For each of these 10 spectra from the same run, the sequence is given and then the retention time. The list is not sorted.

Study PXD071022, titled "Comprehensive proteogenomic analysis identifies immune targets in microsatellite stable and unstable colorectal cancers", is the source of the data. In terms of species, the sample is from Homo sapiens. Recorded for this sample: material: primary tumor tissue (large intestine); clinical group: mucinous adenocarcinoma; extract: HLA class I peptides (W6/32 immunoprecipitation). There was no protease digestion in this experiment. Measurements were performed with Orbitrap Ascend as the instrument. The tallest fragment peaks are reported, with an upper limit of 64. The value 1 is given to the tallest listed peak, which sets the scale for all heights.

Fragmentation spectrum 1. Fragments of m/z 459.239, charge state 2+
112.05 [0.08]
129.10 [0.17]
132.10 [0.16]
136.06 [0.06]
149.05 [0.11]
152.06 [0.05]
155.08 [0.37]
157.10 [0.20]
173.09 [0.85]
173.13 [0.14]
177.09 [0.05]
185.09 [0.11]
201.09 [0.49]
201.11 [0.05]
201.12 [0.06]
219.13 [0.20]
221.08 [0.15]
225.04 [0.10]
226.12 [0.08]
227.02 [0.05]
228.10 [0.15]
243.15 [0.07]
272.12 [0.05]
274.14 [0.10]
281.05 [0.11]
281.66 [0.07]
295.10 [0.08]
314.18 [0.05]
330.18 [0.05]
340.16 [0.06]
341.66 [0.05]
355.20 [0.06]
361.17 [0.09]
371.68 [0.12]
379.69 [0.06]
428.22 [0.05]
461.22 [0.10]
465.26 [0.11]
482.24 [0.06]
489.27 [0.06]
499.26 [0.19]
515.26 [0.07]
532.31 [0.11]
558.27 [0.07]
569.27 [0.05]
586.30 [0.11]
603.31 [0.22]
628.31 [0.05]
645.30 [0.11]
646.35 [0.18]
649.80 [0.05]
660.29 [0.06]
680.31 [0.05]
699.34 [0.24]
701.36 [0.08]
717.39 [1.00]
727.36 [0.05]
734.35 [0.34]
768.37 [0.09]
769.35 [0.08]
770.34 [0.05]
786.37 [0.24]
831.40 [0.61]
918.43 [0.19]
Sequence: AEANKNASI
Certainty: almost certain
Alternative assignments: none in contention
Peak identities:
717.39: y7
173.09: a2
201.09: b2
786.37: b8
699.34: b7
219.13: y2
646.35: y6
132.10: y1
532.31: y5
768.37: b8-H2O
769.35: b8-NH3
243.15: internal-NK
201.12: y2-H2O
628.31: b6
272.12: b3
341.66: b7-NH3(2+)
314.18: internal-ANK
428.22: internal-ANKN
Another precursor seems to contribute: SPMNKSPSA [z=2] - y2 177.09, b2 185.09, y3 274.14, y4 361.17, y5 489.27, b5 558.27, y6 603.31, b6 645.30, y7 734.35, y8 831.40
Elution time: 16.8 minutes

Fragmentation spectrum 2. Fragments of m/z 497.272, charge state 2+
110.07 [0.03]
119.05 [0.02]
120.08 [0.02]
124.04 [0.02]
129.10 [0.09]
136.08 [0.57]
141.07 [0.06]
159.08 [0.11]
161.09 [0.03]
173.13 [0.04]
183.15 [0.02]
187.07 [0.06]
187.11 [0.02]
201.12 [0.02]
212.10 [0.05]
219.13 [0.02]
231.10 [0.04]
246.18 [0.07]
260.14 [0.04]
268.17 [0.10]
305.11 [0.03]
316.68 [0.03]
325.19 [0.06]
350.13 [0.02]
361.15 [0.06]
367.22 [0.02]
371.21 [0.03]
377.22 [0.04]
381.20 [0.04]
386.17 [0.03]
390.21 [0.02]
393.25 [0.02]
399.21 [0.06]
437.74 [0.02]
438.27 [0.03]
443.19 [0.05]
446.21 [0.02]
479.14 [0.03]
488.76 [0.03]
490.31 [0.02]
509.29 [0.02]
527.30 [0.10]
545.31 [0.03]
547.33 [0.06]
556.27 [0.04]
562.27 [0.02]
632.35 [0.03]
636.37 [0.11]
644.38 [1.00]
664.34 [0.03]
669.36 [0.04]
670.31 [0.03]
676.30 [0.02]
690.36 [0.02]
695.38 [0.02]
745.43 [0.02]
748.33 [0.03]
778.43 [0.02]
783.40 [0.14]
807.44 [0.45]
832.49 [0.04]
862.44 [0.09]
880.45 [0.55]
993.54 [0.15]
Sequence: LPNLLGHET
Certainty: almost certain
Alternative assignments: none in contention
Peak identities:
880.45: y8
783.40: y7
862.44: y8-H2O
325.19: b3
443.19: y4
556.27: y5
669.36: y6
231.10: y2-H2O
110.07: Imm-H
488.76: p-NH3(2+)
632.35: internal-PNLLGH
386.17: y3
438.27: b4
183.15: a2
745.43: b7
437.74: b8(2+)
Another precursor seems to contribute: GEYPGLMKV [z=2] - b2 187.07, y2 246.18, b3 350.13, y3 377.22, y4 490.31, y5 547.33, y6 644.38, b7 748.33, y7 807.44
Elution time: 71.0 minutes

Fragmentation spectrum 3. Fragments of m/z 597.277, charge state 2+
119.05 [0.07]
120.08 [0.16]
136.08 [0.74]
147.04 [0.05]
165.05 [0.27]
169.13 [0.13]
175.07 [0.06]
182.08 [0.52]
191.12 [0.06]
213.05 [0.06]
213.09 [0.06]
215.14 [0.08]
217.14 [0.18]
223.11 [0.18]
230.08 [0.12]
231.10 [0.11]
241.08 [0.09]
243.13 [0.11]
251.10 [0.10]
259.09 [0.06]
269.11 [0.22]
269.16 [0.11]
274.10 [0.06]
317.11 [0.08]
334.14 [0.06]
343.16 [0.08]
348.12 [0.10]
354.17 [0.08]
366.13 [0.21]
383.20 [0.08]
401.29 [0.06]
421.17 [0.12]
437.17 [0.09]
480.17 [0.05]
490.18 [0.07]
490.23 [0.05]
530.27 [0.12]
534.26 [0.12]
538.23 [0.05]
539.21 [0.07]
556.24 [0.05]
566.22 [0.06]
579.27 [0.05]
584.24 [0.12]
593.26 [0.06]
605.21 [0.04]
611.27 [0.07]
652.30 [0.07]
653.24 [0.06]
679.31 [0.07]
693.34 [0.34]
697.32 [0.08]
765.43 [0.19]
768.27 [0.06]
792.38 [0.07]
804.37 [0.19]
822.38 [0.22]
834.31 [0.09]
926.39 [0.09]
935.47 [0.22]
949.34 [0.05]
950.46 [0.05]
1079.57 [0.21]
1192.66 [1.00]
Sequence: EELEYFNHI
Certainty: almost certain
Alternative assignments: none in contention
Peak identities:
136.08: Imm-Y
693.34: y5
822.38: y6
935.47: y7
804.37: y6-H2O
120.08: Imm-F
530.27: y4
231.10: a2
269.16: y2
241.08: b2-H2O
383.20: y3
354.17: b3-H2O
259.09: b2
Another precursor seems to contribute: YSDAFLNDSY [z=2] - y1 182.08, b2 251.10, y2 269.11, b3 366.13, b4 437.17, b5 584.24, y5 611.27, b6 697.32, b8 926.39
Elution time: 85.3 minutes

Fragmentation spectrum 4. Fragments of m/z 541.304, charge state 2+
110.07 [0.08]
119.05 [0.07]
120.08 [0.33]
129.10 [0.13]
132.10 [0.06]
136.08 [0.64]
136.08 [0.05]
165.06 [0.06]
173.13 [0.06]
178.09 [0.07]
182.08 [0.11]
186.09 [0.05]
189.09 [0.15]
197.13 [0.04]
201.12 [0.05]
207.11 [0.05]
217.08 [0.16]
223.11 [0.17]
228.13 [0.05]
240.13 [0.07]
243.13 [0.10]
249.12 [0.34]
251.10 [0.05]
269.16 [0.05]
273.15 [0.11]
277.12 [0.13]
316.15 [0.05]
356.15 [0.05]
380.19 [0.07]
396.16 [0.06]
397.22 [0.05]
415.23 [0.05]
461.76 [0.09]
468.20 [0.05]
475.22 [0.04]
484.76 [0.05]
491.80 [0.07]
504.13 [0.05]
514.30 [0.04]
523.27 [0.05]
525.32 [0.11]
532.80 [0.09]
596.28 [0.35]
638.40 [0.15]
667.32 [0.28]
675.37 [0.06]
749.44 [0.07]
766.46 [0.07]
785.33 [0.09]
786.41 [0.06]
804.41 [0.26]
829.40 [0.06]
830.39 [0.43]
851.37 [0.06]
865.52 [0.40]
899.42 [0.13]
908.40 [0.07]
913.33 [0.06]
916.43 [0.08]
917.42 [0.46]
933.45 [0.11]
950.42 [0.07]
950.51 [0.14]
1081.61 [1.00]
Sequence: SEVQLKQHI
Certainty: almost certain
Alternative assignments: none in contention
Peak identities:
865.52: y7
217.08: b2
638.40: y5
189.09: a2
950.51: b8
525.32: y4
532.80: p-NH3(2+)
110.07: Imm-H
766.46: y6
380.19: y3-NH3
749.44: y6-NH3
132.10: y1
397.22: y3
316.15: b3
269.16: y2
Elution time: 37.7 minutes

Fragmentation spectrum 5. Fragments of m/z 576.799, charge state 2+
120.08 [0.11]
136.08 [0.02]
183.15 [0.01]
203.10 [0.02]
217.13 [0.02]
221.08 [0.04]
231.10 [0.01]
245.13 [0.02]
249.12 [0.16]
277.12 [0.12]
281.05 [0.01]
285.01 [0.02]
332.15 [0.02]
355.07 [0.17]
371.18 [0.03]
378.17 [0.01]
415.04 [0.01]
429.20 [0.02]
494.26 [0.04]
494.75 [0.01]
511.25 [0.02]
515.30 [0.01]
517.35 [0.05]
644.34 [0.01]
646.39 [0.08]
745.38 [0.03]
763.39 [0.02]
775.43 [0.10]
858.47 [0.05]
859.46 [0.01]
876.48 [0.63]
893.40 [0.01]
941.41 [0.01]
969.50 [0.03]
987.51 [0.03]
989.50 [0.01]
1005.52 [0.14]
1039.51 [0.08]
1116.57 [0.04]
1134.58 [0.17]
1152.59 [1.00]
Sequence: FETEETRKI
Certainty: almost certain
Alternative assignments: none in contention
Peak identities:
1152.59: p
876.48: y7
249.12: a2
1005.52: y8
277.12: b2
120.08: Imm-F
775.43: y6
646.39: y5
517.35: y4
858.47: y7-H2O
494.26: y8-H2O(2+)
987.51: y8-H2O
511.25: b8(2+)
203.10: internal-ET-CO
515.30: internal-ETRK
494.75: y8-NH3(2+)
893.40: b7
231.10: internal-ET
859.46: y7-NH3
378.17: b3
Elution time: 34.7 minutes

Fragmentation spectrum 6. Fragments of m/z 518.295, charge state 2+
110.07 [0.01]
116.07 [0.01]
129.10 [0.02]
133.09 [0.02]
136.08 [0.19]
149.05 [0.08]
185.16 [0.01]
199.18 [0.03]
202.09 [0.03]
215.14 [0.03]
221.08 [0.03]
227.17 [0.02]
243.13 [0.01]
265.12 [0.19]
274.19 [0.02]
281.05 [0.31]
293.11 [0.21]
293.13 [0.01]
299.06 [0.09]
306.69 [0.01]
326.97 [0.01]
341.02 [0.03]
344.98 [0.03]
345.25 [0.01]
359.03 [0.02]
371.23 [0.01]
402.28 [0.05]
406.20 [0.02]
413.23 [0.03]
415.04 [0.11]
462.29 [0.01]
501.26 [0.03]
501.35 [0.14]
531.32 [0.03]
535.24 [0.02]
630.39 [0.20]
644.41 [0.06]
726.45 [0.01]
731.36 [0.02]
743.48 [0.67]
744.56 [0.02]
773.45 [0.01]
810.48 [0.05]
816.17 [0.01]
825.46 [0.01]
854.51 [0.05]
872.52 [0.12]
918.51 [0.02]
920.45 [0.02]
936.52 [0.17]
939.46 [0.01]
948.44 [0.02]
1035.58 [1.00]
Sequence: YELEVKRV
Certainty: almost certain
Alternative assignments: none in contention
Peak identities:
1035.58: p
743.48: y6
293.11: b2
630.39: y5
265.12: a2
136.08: Imm-Y
501.35: y4
872.52: y7
402.28: y3
854.51: y7-H2O
215.14: internal-EL-CO
406.20: b3
918.51: b7
274.19: y2
535.24: b4
243.13: internal-EL
726.45: y6-NH3
306.69: y5-H2O(2+)
Elution time: 48.5 minutes

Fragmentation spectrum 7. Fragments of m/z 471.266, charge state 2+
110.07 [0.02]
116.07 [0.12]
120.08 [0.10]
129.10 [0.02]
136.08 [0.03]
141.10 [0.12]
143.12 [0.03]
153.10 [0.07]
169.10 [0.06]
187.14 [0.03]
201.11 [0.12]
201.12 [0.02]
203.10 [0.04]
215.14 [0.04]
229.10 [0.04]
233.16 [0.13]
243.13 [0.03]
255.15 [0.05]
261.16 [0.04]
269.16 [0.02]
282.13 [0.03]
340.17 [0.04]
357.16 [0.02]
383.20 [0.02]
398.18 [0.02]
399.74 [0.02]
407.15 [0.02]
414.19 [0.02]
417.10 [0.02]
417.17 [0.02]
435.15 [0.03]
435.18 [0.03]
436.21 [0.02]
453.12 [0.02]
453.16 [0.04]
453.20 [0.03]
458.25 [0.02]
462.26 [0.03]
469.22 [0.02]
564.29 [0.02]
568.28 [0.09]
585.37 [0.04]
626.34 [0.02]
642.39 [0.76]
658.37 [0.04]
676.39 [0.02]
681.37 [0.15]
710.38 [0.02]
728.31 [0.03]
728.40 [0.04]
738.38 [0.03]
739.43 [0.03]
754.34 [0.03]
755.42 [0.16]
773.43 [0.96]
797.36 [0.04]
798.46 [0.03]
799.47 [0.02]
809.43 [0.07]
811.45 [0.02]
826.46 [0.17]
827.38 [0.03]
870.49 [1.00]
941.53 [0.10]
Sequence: APMGIRLSP
Certainty: almost certain
Alternative assignments: none in contention
Peak identities:
870.49: y8
773.43: y7
642.39: y6
826.46: b8
755.42: y7-H2O
201.11: internal-PM-CO
141.10: a2
116.07: y1
941.53: p
809.43: b8-NH3
169.10: b2
203.10: y2
585.37: y5
229.10: internal-PM
798.46: a8
282.13: b3-H2O
462.26: p-H2O(2+)
739.43: b7
626.34: b6
458.25: internal-MGIR
201.12: internal-LS
357.16: b4
Elution time: 68.7 minutes

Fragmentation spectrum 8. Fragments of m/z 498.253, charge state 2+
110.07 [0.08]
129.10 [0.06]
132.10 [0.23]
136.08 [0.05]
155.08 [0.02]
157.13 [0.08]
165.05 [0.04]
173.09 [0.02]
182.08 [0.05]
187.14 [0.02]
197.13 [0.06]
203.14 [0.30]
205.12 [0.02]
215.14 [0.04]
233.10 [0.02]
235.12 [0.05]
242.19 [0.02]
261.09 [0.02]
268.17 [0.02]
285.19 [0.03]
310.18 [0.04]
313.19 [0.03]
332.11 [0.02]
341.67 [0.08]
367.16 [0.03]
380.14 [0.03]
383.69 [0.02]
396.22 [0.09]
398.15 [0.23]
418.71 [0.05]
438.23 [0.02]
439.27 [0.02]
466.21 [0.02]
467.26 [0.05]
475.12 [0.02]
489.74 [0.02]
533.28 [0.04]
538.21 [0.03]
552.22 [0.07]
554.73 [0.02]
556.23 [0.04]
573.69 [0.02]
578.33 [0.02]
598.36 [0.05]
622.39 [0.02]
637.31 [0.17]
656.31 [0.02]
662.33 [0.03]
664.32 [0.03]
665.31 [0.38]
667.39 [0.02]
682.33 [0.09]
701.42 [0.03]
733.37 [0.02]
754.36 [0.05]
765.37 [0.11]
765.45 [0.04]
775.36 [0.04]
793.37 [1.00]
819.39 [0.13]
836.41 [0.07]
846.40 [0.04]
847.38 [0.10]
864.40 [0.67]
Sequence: MEHPGLQAI
Certainty: almost certain
Alternative assignments: none in contention
Peak identities:
793.37: b7
864.40: b8
665.31: b6
203.14: y2
398.15: b3
132.10: y1
637.31: a6
765.37: a7
847.38: b8-NH3
396.22: internal-PGLQ
110.07: Imm-H
836.41: a8
552.22: b5
467.26: internal-PGLQA
598.36: y6
235.12: internal-HP
775.36: b7-H2O
846.40: b8-H2O
313.19: y3-H2O
380.14: b3-H2O
489.74: p-NH3(2+)
155.08: internal-PG
233.10: a2
261.09: b2
268.17: internal-PGL
Elution time: 60.4 minutes

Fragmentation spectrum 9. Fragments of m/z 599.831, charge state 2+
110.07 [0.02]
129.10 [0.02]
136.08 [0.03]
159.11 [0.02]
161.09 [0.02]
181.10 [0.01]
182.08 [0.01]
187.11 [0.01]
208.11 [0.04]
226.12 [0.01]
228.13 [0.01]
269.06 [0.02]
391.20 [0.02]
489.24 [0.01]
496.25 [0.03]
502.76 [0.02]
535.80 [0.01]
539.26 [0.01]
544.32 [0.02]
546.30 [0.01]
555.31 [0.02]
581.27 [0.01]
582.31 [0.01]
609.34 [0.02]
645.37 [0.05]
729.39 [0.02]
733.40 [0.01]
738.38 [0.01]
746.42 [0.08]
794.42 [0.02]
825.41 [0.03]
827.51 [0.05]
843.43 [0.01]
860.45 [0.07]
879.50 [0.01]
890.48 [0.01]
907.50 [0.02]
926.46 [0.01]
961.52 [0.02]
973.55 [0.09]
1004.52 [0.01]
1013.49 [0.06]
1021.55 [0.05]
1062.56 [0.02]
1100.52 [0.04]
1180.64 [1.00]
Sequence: QPLNTTRINAA
Certainty: almost certain
Alternative assignments: none in contention
Peak identities:
973.55: y9
746.42: y7
860.45: y8
1021.55: b9-NH3
645.37: y6
208.11: b2-H2O
794.42: b7-NH3
907.50: b8-NH3
161.09: y2
555.31: b10(2+)
544.32: y5
729.39: y7-NH3
843.43: y8-NH3
226.12: b2
546.30: b10-H2O(2+)
535.80: y10(2+)
Another precursor seems to contribute: VSSTSEIGTRY [z=2] - y1 182.08, b2 187.11, y4 496.25, y5 609.34, y6 738.38, y7 825.41, y8 926.46, y9 1013.49, y10 1100.52
Elution time: 40.7 minutes

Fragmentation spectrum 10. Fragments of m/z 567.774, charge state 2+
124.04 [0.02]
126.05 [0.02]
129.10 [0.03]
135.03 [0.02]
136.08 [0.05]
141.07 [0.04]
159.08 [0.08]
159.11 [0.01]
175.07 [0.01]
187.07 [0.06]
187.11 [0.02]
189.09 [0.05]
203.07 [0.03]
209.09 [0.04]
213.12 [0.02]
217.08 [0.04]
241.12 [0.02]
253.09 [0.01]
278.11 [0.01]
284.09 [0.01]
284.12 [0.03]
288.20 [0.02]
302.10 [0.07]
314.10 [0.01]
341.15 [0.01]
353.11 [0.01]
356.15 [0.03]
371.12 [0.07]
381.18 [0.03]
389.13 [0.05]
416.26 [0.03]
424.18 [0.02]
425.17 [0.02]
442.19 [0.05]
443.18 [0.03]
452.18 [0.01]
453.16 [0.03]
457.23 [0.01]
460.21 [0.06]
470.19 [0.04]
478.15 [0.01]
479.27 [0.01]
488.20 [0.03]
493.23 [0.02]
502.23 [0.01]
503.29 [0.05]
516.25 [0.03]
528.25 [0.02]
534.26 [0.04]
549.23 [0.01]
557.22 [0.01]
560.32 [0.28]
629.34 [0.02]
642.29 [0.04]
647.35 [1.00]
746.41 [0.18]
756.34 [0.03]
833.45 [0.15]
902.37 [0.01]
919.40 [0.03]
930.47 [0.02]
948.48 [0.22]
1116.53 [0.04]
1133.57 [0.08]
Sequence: GEDSVSGSQRI
Certainty: almost certain
Alternative assignments: none in contention
Peak identities:
647.35: y6
560.32: y5
948.48: y9
746.41: y7
833.45: y8
159.08: a2
371.12: b4-H2O
302.10: b3
460.21: a5
187.07: b2
389.13: b4
503.29: y4
470.19: b5-H2O
203.07: internal-DS
488.20: b5
416.26: y3
930.47: y9-H2O
629.34: y6-H2O
288.20: y2
493.23: b10-H2O(2+)
187.11: internal-SV
284.09: b3-H2O
175.07: internal-DS-CO
502.23: b10(2+)
159.11: internal-SV-CO
557.22: b6-H2O
Elution time: 30.9 minutes